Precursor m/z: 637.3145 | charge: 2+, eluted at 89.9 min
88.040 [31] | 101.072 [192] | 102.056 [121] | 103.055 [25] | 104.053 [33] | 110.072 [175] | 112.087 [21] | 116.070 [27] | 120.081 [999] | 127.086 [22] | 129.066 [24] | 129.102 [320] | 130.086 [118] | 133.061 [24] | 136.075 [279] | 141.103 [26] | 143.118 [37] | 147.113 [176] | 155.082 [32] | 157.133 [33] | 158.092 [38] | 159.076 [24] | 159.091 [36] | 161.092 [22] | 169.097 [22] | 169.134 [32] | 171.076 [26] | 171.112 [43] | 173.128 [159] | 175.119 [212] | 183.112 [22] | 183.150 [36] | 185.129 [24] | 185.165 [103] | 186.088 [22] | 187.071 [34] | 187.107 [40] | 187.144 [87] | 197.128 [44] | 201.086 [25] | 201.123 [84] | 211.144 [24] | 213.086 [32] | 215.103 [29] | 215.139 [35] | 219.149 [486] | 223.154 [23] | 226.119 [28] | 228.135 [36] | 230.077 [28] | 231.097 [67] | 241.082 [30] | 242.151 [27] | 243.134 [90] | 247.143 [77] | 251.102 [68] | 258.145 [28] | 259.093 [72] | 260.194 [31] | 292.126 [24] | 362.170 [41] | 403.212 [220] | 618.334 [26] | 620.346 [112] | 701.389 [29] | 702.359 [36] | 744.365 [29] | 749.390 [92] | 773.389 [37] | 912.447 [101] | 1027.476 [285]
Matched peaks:
y1	175.119
y5	620.346
y6	749.390
y7	912.447
y8	1027.476
b2	247.143
b3	362.170
y1-NH3	158.092
a2	219.149
int(VD-CO)	187.107
int(EA)	201.086
int(VD)	215.103
imm D	88.040
imm Q	101.072
imm E	102.056
imm R-NH3	112.087
imm F	120.081
imm Y	136.075
Candidate: FVDYEAQFVR
Assignment confidence: 0.99
Modified residues: none
Explained intensity: 52%
Bond coverage: 5 of 9
Source protein: MalT-like TPR region domain-containing protein (LOC100782211, I1N2K4)
Residues: 184-193
Measured neutral mass: 1272.614 Da

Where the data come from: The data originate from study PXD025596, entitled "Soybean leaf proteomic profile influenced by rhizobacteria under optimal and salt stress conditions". Sample organism: Glycine max. Experimental condition: material: leaf; setting: growth chamber, vermiculite; time: 28 days after planting. Proteolysis: trypsin. Analysis was carried out on Q Exactive HF.